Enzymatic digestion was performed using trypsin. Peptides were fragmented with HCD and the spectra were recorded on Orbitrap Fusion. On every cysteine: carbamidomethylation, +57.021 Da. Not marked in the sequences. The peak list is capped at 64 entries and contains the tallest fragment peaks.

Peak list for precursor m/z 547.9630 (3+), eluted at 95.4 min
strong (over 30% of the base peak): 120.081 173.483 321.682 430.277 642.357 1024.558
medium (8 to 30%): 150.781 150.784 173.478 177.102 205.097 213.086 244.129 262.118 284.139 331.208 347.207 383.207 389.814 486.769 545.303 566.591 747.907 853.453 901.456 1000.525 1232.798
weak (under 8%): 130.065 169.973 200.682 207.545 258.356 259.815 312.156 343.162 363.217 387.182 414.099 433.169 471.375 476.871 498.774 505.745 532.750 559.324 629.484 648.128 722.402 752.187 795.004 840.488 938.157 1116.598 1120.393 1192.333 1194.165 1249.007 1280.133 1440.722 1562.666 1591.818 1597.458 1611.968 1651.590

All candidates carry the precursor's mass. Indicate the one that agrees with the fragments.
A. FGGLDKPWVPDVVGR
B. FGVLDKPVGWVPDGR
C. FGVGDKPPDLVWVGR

A fits best.

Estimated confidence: 99%
Matched peaks:
120.081	imm F
177.102	a2
205.097	b2
213.086	internal-PD
244.129	internal-DK
262.118	b3
284.139	internal-PW
312.156	internal-VPD
321.682	y6^2+
331.208	y3
343.162	internal-GGLD
383.207	internal-PWV
430.277	y4
545.303	y5
642.357	y6
747.907	y14^2+
901.456	b8
1000.525	b9
1024.558	y9